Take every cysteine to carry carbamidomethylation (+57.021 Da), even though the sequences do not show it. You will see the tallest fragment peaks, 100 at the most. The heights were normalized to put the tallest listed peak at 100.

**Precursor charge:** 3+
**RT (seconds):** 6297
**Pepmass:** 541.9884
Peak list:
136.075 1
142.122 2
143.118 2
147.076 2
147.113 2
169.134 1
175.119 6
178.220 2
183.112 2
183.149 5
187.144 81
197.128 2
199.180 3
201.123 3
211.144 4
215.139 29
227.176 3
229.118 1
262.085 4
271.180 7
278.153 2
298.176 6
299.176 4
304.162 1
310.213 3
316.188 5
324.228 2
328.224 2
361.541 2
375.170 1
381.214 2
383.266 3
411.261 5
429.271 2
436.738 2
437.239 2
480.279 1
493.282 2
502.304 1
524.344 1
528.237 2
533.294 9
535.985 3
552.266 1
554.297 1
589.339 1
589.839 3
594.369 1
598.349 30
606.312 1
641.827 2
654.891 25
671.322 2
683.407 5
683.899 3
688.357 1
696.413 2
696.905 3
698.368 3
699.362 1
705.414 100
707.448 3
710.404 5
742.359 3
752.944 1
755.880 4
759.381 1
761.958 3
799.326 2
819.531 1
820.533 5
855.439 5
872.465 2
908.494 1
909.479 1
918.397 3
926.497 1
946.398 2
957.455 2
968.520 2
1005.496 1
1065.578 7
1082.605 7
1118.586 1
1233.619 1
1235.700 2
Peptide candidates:
1. TLTLLPLLANNRER: 0.99
PTMs: none | Formula: C71H126N22O21 | Precursor mass error: -2.1 ppm | Explained intensity: 78% | Organism: Homo sapiens | Observed mass: 1622.943 Da | Residues the ladder does not order: A9-R12
Assigned peaks: 175.12 -> y1; 304.16 -> y2; 759.38 -> y6; 872.47 -> y7; 436.74 -> y7²⁺; 493.28 -> y8²⁺; 1082.61 -> y9; 598.35 -> y10²⁺; 654.89 -> y11²⁺; 705.41 -> y12²⁺; 761.96 -> y13²⁺; 215.14 -> b2; 316.19 -> b3; 429.27 -> b4; 671.32 -> y5-NH3; 742.36 -> y6-NH3; 855.44 -> y7-NH3; 968.52 -> y8-NH3; 1065.58 -> y9-NH3; 533.29 -> y9-NH3²⁺; 589.34 -> y10-H2O²⁺; 589.84 -> y10-NH3²⁺; 696.41 -> y12-H2O²⁺; 696.91 -> y12-NH3²⁺; 752.94 -> y13-H2O²⁺; 197.13 -> b2-H2O; 298.18 -> b3-H2O; 411.26 -> b4-H2O; 524.34 -> b5-H2O; 187.14 -> a2; 535.99 -> parent-H2O³⁺; 183.15 -> int(LP-CO); 199.18 -> int(LL-CO); 211.14 -> int(LP); 227.18 -> int(LL); 310.21 -> int(LTL-H2O); 324.23 -> int(LLP); 328.22 -> int(LTL)

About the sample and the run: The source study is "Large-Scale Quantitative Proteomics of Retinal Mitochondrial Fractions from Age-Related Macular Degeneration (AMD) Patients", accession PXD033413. Origin (species): Homo sapiens. Sample conditions: material: retinal pigment epithelium, organelle-enriched fraction; clinical group: early AMD (Minnesota Grading System stage 2). Proteins were cut into peptides with trypsin. Acquisition instrument: Orbitrap Fusion Lumos.